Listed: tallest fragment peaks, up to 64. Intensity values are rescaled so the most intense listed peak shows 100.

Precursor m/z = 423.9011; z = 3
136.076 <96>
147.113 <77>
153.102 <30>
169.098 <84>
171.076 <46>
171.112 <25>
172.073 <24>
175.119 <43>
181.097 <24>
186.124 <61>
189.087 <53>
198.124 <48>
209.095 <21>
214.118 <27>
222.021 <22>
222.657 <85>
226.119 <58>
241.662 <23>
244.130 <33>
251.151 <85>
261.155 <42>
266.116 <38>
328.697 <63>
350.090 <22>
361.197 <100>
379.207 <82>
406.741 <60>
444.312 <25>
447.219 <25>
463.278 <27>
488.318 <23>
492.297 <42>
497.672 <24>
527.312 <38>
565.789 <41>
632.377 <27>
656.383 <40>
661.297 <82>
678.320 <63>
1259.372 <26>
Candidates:
  SEQLGVPDLRR, probability 99%
Modified residues: none; Calculated mass: 1268.6837 Da; Precursor mass error: -1.8 ppm; Intensity explained: 23%; Backbone bonds with an ion: 6 of 10; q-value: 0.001; Protein match: Methionine synthase (Mtr, A6H5Y3); Neutral mass: 1268.681 Da
Assigned peaks: 175.119 -> y1; 189.087 -> a2; 222.657 -> y3²⁺; 328.697 -> y5²⁺; 406.741 -> y7²⁺; 444.312 -> y3; 463.278 -> y8²⁺; 527.312 -> y9²⁺; 656.383 -> y5

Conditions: In terms of species, the sample is from Mus musculus. Digestion was done with trypsin. Instrument used: Orbitrap Exploris 480. Fragmentation used: HCD.